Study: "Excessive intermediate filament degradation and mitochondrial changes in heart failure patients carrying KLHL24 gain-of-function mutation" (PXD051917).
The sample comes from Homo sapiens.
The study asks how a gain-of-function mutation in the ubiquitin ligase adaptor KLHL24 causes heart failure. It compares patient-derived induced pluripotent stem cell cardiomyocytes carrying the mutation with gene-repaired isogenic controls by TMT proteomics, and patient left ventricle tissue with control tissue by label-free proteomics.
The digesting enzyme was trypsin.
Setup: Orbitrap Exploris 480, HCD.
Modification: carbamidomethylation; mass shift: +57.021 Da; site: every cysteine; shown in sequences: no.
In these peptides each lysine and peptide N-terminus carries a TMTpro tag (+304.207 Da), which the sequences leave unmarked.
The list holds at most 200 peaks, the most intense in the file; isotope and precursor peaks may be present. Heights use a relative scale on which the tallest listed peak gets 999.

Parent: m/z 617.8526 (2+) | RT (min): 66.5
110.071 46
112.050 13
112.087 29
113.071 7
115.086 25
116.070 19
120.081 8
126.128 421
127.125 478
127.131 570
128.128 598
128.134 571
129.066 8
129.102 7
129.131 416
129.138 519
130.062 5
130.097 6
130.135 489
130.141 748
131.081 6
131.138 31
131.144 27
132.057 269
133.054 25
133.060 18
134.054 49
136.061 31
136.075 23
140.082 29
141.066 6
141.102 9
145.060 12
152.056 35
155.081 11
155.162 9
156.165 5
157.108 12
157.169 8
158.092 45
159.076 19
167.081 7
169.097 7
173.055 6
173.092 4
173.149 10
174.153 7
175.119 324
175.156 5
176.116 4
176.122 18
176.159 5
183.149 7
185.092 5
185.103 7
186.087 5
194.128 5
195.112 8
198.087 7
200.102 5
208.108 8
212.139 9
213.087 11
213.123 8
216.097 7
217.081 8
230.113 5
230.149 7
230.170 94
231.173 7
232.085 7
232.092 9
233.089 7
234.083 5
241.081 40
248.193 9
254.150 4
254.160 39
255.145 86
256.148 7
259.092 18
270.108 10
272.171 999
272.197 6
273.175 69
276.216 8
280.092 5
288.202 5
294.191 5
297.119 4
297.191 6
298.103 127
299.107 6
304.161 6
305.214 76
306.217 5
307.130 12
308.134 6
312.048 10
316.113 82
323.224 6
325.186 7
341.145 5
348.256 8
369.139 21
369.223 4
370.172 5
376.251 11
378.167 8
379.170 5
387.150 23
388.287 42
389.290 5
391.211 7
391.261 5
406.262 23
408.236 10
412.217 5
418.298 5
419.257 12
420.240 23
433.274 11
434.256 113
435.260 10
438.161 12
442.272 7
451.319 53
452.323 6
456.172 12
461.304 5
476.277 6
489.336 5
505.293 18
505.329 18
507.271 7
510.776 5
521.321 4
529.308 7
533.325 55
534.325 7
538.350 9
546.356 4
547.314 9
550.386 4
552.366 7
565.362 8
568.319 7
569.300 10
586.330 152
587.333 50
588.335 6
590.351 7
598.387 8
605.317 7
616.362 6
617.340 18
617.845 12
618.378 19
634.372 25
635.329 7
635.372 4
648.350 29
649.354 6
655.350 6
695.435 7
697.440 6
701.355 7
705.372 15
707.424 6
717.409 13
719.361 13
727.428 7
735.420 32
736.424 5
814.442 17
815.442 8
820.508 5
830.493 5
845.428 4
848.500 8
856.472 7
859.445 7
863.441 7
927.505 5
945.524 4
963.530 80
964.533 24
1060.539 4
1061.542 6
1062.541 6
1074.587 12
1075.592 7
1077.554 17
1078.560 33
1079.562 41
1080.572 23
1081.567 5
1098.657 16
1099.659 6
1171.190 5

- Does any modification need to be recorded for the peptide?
  No reportable modification.

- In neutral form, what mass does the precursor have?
  The value is 1233.691 Da, the product of (m/z − 1.00728) and 2.

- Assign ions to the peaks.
    175.12 y1 +R
  272.17 y2 +P
  434.26 b1 +E
  533.33 b2 +V
  634.37 b3 +T
  735.42 b4 +T
  848.50 b5 +I
  963.53 b6 +D
  157.11 y1-H2O
  158.09 y1-NH3
  254.16 y2-H2O
  255.15 y2-NH3
  370.17 y3-NH3
  717.41 b4-H2O
  830.49 b5-H2O
  945.52 b6-H2O
  406.26 a1
  505.33 a2
  707.42 a4
  820.51 a5
  185.09 internal DP-CO
  213.09 internal DP
  112.09 imm(R-NH3)
  305.21 cleaved tag
  126.13 tag reporter
  127.13 tag reporter
  127.13 tag reporter
  128.13 tag reporter
  128.13 tag reporter
  129.13 tag reporter
  129.14 tag reporter
  130.14 tag reporter
  130.14 tag reporter
  131.14 tag reporter
  131.14 tag reporter
  176.12 y1 isotope
  256.15 y2-NH3 isotope
  273.18 y2 isotope
  306.22 cleaved tag isotope
  435.26 b1 isotope
  534.33 b2 isotope
  635.37 b3 isotope
  736.42 b4 isotope
  964.53 b6 isotope

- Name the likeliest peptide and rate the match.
  EVTTIDPR
ID confidence: almost certain, 98%

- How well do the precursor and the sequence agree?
  The m/z should be 617.8518 in theory, so the error is +1.4 ppm.